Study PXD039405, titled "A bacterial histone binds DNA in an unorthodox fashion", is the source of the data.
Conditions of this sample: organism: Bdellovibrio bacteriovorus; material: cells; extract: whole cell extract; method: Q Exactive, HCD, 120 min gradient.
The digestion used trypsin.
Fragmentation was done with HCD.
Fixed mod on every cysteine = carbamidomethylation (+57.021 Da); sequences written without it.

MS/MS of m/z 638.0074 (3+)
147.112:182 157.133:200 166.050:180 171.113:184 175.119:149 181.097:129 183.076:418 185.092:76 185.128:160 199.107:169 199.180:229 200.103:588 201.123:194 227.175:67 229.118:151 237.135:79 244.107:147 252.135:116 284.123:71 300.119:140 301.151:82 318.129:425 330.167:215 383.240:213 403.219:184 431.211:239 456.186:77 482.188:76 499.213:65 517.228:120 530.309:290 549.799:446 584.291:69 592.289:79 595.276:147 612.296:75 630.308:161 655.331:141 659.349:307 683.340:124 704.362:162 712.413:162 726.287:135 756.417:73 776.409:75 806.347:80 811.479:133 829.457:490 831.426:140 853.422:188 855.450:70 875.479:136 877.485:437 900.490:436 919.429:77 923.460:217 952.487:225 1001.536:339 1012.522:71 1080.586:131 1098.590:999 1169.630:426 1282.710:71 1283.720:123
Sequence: AQTTDIIAPTAGIEFHVK
Match confidence: 0.90
Mods: none; Monoisotopic mass: 1911.0102 Da; Mass error: -5.1 ppm; Matched intensity: 68%; Cleavages seen: 13 of 17; From protein: thymidine phosphorylase (B9G79_00445, A0A1Z3N3V4); Residues: 371-388; Protein's organism: Bdellovibrio bacteriovorus; Precursor neutral mass: 1911.000 Da; Order taken from the database: A1-Q2, T4-D5, G12-I13, H16-V17
Fragment matches:
147.112 182 y1
157.133 200 internal IA-CO
166.050 180 ?
171.113 184 internal GI
175.119 149 ?
181.097 129 internal PT-H2O
183.076 418 b2-NH3
185.092 76 ?
185.128 160 internal IA
199.107 169 internal PT
199.180 229 internal II-CO
200.103 588 b2
201.123 194 internal DI-CO
227.175 67 internal II
229.118 151 internal DI
237.135 79 internal HV
244.107 147 ?
252.135 116 ?
284.123 71 b3-NH3
300.119 140 internal TTD-H2O
301.151 82 b3
318.129 425 internal TTD
330.167 215 internal TDI
383.240 213 y3
403.219 184 ?
431.211 239 internal TTDI
456.186 77 ?
482.188 76 ?
499.213 65 b5-H2O
517.228 120 b5
530.309 290 y4
549.799 446 y10²⁺
584.291 69 ?
592.289 79 ?
595.276 147 ?
612.296 75 b6-H2O
630.308 161 b6
655.331 141 ?
659.349 307 y5
683.340 124 ?
704.362 162 ?
712.413 162 ?
726.287 135 ?
756.417 73 ?
776.409 75 ?
806.347 80 ?
811.479 133 ?
829.457 490 y7
831.426 140 ?
853.422 188 ?
855.450 70 ?
875.479 136 ?
877.485 437 ?
900.490 436 y8
919.429 77 ?
923.460 217 ?
952.487 225 ?
1001.536 339 y9
1012.522 71 b10
1080.586 131 y10-H2O
1098.590 999 y10
1169.630 426 y11
1282.710 71 y12
1283.720 123 ?